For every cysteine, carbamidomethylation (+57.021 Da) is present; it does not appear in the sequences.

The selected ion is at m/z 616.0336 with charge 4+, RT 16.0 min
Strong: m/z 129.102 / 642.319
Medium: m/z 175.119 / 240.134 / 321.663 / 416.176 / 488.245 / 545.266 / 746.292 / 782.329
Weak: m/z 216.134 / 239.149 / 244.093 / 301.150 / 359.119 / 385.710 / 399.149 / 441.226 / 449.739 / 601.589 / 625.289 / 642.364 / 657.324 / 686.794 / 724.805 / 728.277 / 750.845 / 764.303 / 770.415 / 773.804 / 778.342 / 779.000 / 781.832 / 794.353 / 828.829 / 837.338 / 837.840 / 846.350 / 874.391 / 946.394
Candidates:
#1 KGDDGSGEKSKDQ[Deamidated]DDQKPGPSER, probability 95%
#2 KGDDGSGEKSKDQDDQ[Deamidated]KPGPSER, probability 5%
Positional isomers that this scan does not fully resolve.
Formula: C97H157N31O44
Calculated mass: 2460.1001 Da
Share of listed intensity explained: 71%
Cleavages seen: 14 of 22
From protein: Scaffold attachment factor B1 (SAFB, Q15424)
Position in protein: 527-549
Precursor neutral mass: 2460.105 Da
Order not fixed by the main ion series: G2-D3, G5-E8, D12-D14, P20-E22
Peak identities (top candidate): 175.12 [y1]; 216.13 [internal KS]; 244.09 [internal DQ]; 301.15 [b3]; 321.66 [y6++]; 359.12 [internal DDQ]; 385.71 [y7++]; 399.15 [b4-NH3]; 416.18 [b4]; 441.23 [y8-NH3++]; 449.74 [y8++]; 488.25 [y4]; 545.27 [y5]; 625.29 [y6-NH3]; 642.32 [y6]; 686.79 [y12++]; 724.81 [b14++]; 728.28 [b8-H2O]; 746.29 [b8]; 750.85 [y13++]; 770.42 [y7]; 773.80 [b15-NH3++]; 778.34 [y22+++]; 782.33 [b15++]; 837.34 [b16-H2O++]; 837.84 [b16-NH3++]; 846.35 [b16++]; 874.39 [b9]

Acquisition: The sample was obtained from Homo sapiens. Experimental condition: clinical group: histologically normal; time: fetal; material: liver; extract: basic reversed-phase peptide fractionation; method: basic reversed-phase fractionation, LTQ Orbitrap Elite; fraction: 27. Proteolysis: trypsin. Fragment ions were generated by HCD.